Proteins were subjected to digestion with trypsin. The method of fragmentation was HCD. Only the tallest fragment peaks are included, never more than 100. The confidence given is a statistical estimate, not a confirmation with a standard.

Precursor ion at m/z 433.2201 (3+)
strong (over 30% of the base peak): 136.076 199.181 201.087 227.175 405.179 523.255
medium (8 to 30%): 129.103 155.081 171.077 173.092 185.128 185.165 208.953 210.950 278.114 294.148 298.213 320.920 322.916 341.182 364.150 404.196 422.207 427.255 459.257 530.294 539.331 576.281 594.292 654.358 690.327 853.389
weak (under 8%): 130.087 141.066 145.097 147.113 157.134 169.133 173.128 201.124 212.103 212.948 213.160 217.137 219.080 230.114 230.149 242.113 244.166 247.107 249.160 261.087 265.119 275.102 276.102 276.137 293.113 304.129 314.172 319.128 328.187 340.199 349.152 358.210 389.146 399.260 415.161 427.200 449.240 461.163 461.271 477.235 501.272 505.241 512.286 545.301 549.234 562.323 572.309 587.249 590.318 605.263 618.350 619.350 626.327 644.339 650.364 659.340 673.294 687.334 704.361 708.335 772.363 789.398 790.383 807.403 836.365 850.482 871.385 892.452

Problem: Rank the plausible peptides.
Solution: LLAEYNATQM[Oxidation]K 99%

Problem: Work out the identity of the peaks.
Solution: 147.11 [y1] | 294.15 [y2] | 422.21 [y3] | 523.26 [y4] | 594.29 [y5] | 708.34 [y6] | 227.18 [b2] | 298.21 [b3] | 427.26 [b4] | 590.32 [b5] | 704.36 [b6] | 129.10 [y1-H2O] | 130.09 [y1-NH3] | 230.15 [y2-CH4SO] | 276.14 [y2-H2O] | 358.21 [y3-CH4SO] | 404.20 [y3-H2O] | 405.18 [y3-NH3] | 459.26 [y4-CH4SO] | 505.24 [y4-H2O] | 530.29 [y5-CH4SO] | 576.28 [y5-H2O] | 644.34 [y6-CH4SO] | 690.33 [y6-H2O] | 807.40 [y7-CH4SO] | 853.39 [y7-H2O] | 427.20 [y7-H2O++] | 572.31 [b5-H2O] | 687.33 [b6-NH3] | 199.18 [a2] | 399.26 [a4] | 562.32 [a5] | 145.10 [AT-CO internal] | 155.08 [AT-H2O internal] | 157.13 [LA-CO internal] | 173.09 [AT internal] | 185.13 [LA internal] | 201.09 [AE internal] | 212.10 [TQ-H2O internal] | 230.11 [TQ internal] | 265.12 [EY-CO internal] | 275.10 [EY-H2O internal] | 276.10 [QM[Oxidation] internal] | 278.11 [YN internal] | 293.11 [EY internal] | 314.17 [LAE internal] | 349.15 [YNA internal] | 364.15 [AEY internal] | 477.24 [LAEY internal] | 136.08 [Imm-Y]

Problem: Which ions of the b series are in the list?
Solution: b2, b3, b4, b5 and b6.